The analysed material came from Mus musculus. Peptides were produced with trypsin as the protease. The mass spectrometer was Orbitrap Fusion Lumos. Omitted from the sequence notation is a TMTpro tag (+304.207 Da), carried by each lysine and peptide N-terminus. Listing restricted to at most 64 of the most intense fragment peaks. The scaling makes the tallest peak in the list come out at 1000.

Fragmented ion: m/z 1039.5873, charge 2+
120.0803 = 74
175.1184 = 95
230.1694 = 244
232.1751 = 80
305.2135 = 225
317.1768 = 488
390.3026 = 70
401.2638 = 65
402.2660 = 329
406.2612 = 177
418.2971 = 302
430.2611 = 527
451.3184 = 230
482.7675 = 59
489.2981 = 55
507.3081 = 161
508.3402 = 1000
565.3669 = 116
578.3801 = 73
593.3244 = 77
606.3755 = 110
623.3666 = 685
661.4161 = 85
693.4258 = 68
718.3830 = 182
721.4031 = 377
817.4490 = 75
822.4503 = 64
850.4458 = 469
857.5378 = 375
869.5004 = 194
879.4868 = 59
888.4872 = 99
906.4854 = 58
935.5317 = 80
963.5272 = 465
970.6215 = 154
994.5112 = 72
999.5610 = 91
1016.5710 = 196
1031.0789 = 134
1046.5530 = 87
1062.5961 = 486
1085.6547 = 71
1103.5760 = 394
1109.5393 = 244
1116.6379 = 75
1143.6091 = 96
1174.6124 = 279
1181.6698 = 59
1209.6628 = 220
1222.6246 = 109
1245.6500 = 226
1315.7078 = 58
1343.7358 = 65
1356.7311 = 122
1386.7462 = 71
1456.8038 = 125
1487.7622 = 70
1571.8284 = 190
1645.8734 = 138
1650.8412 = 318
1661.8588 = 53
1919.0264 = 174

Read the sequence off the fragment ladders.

Precursor neutral mass is 2077.160 Da (m/z 1039.5873, charge state 2+).

y series from the C-terminal end, starting value H2O + H+ (19.018):
y1 451.3184: +432.3006 = K(+304.21)
y2 508.3402: +57.0218 = G
y3 623.3666: +115.0264 = maybe D
y5 869.5004: +246.1338 = a gap (could be F + V, in either order)
y6 1016.5710: +147.0706 = F
From the end of the y ladder to the whole peptide (MH+): 1061.60 = an open gap

The b-ion series, read from the N-terminus, with a start of 1.007 (one proton):
b1 406.2612: +405.2539 = T with the terminal +304.21
b2 507.3081: +101.0469 = T
b3 606.3755: +99.0674 = V
b4 721.4031: +115.0276 = D
b5 850.4458: +129.0427 = E
b6 963.5272: +113.0814 = L/I
b7 1062.5961: +99.0689 = V
b8 1209.6628: +147.0667 = F
b9 1356.7311: +147.0683 = F

Across the two ladders, b 1356.7311 to the complement of y 623.3666: 99.08 = V

Sequence with mass gaps: TTVDELVFFV{115.0264}GK. Read L as L or I.

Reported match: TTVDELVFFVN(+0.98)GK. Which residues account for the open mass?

Gap 115.0264 -> N(+0.98) (115.027)
Its calculated mass is 2077.159 Da, and the precursor gives 2077.160.

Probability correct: 0.99
Identified fragments:
| m/z | ion |
|---|---|
| 451.3184 | y(1) |
| 508.3402 | y(2) |
| 623.3666 | y(3) |
| 869.5004 | y(5) |
| 1016.5710 | y(6) |
| 406.2612 | b(1) |
| 507.3081 | b(2) |
| 606.3755 | b(3) |
| 721.4031 | b(4) |
| 850.4458 | b(5) |
| 963.5272 | b(6) |
| 1062.5961 | b(7) |
| 1209.6628 | b(8) |
| 1356.7311 | b(9) |
| 489.2981 | b(2)-H2O |
| 578.3801 | a(3) |
| 822.4503 | a(5) |
| 935.5317 | a(6) |
| 1181.6698 | a(8) |
| 1031.0789 | precursor-NH3²⁺ |
| 120.0803 | imm(F) |
| 305.2135 | intact tag |